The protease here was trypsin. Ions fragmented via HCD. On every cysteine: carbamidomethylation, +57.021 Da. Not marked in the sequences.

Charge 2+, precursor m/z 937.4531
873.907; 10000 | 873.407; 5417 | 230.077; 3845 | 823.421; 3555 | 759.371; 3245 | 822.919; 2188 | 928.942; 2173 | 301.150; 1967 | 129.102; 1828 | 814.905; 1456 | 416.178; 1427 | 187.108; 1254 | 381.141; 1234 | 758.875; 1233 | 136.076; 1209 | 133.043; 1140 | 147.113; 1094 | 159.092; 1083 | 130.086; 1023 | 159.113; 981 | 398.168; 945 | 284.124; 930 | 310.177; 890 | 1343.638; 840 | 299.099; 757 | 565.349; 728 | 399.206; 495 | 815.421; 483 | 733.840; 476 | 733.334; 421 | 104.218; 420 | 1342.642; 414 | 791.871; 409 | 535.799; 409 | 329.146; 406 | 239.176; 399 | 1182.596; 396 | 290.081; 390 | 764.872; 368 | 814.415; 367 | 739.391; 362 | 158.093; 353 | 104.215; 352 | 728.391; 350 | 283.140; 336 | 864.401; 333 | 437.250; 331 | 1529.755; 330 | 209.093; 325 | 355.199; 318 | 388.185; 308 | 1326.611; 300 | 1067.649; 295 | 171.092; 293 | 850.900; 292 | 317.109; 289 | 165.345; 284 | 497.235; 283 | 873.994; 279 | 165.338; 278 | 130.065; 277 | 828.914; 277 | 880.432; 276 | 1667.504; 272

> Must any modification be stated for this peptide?
Nope.

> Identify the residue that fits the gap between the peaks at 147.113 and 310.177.
A gap of 163.064 fits tyrosine (Y), residue mass 163.063.

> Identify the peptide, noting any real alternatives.
* GGDVSVCEWYRRVYK	firm

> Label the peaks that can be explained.
129.10: y1-H2O | 130.09: y1-NH3 | 133.04: immonium C(cam) | 136.08: immonium Y | 147.11: y1 | 159.09: immonium W | 230.08: b3 | 301.15: a4 | 310.18: y2 | 329.15: b4 | 388.19: a5 | 398.17: b5-H2O | 416.18: b5 | 497.24: b6-H2O | 535.80: y7++ | 565.35: y4 | 733.33: b12++ | 733.84: b12++ isotope | 764.87: y11-NH3++ | 822.92: y12++ | 823.42: y12++ isotope | 864.40: b14++ | 880.43: y13++ | 928.94: precursor-NH3++ | 1182.60: y8-NH3 | 1342.64: y9-NH3

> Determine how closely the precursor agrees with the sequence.
The theoretical value, m/z 937.4543, yields a relative error of -1.3 ppm.

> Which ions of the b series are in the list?
b3, b4, b5, b12 and b14.

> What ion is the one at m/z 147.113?
The ion observed at m/z 147.113 is y1. It represents the last residue (K), charge 1+.

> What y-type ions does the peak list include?
y1, y2, y4, y7, y12 and y13.